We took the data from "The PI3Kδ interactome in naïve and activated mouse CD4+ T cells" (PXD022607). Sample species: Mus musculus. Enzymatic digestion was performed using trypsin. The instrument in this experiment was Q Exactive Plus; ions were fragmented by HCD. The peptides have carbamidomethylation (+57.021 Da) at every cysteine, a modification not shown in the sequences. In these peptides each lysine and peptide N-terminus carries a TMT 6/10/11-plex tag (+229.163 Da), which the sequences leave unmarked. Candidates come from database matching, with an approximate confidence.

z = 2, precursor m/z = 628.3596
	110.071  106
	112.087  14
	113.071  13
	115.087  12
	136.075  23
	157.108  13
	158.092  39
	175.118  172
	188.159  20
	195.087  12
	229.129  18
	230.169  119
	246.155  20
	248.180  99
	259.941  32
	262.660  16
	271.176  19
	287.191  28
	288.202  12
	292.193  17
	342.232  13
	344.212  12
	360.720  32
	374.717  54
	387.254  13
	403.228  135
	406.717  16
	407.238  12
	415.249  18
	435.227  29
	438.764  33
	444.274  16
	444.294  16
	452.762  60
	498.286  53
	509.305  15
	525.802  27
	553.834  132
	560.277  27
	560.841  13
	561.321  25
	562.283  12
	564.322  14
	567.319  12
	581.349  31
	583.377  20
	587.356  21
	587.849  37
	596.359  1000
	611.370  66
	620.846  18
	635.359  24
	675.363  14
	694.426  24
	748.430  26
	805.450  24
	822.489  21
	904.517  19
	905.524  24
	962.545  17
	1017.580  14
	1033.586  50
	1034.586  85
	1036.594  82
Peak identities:
y1	175.118
y2	288.202
y4	444.294
y5	581.349
y6	694.426
y7	822.489
b1	287.191
b3	562.283
b4	675.363
b5++	406.717
b6++	435.227
y1-H2O	157.108
y1-NH3	158.092
y2-NH3	271.176
y5-NH3	564.322
y8-CH4SO	905.524
b3-CH4SO	498.286
b4-CH4SO	611.370
b5-CH4SO	748.430
b6-CH4SO	805.450
b7-CH4SO	904.517
parent-CH4SO++	596.359
Imm-H	110.071
Imm-R-NH3	112.087
whole tag	230.169
Rank 1: GM(ox)QLHGVLR
Certainty: 99%
Modifications: oxidation on M2
Chemical formula: C51[13C]4H95N16[15N]O14S
Calculated mass: 1254.7070 Da
Bonds covered: 8 of 8
From protein: Extended synaptotagmin-1 (Esyt1, Q3U7R1)
Taxon: Mus musculus
Precursor neutral mass: 1254.705 Da
Order not fixed by the main ion series: none